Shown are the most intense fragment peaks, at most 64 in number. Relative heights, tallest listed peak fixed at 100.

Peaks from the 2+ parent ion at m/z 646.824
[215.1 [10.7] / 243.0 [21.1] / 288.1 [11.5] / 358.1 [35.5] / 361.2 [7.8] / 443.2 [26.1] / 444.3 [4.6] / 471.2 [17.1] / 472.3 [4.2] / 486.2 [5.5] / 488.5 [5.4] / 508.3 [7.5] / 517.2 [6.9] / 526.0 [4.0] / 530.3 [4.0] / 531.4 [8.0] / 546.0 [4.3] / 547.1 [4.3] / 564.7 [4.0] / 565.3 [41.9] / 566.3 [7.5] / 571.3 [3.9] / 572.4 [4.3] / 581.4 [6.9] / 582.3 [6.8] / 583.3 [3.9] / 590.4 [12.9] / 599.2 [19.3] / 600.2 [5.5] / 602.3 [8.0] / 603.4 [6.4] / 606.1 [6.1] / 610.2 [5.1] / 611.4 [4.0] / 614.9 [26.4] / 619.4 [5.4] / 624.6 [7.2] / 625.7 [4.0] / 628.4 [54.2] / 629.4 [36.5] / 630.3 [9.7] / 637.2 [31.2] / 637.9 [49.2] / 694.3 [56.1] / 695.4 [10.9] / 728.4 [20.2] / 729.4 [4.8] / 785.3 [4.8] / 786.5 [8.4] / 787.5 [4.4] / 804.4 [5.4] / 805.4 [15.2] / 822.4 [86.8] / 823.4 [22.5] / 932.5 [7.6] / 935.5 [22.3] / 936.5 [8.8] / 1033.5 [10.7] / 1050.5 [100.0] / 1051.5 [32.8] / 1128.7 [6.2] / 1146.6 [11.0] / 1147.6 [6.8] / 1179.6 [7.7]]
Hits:
  IEDIQEGM[Oxidation]TLK [99%]
Mods: oxidation on M8
Chemical formula: C54H93N13O21S
Matched intensity: 70%
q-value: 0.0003
Source protein: S1 RNA-binding domain-containing protein (CD630_01450, Q18CN4)
Residues: 637-647
Taxon: Clostridioides difficile
Precursor neutral mass: 1291.633 Da
Order taken from the database: none
Ion assignments: y3 361.2, y4 508.3, y5 565.3, y6 694.3, y7 822.4, y8 935.5, y9 1050.5, y10 1179.6, y10^2 590.4, b2 243.0, b3 358.1, b4 471.2, b5 599.2, b6 728.4, b7 785.3, b8 932.5, b9 1033.5, b10 1146.6, y7-H2O 804.4, y7-NH3 805.4, b10-H2O 1128.7, a2 215.1, a4 443.2, a5 571.3, p-H2O^2 637.9, b4 isotope 472.3, y5 isotope 566.3, b5 isotope 600.2, y6 isotope 695.4, b6 isotope 729.4, y7 isotope 823.4, y8 isotope 936.5, y9 isotope 1051.5, b10 isotope 1147.6

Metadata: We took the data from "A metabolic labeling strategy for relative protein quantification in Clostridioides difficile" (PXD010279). Derived from Clostridioides difficile 630. Conditions of this sample: strain: 630Δerm; material: cells; extract: cytosolic protein fraction; medium: brain heart infusion (BHI) complex medium; time: late exponential phase; internal standard: 15N-labelled cells grown on 15N-CDCM. The proteins underwent trypsin digestion. Data were collected with CID fragmentation on LTQ Orbitrap Velos. Fragment masses are of low resolution, good to about 0.5 m/z.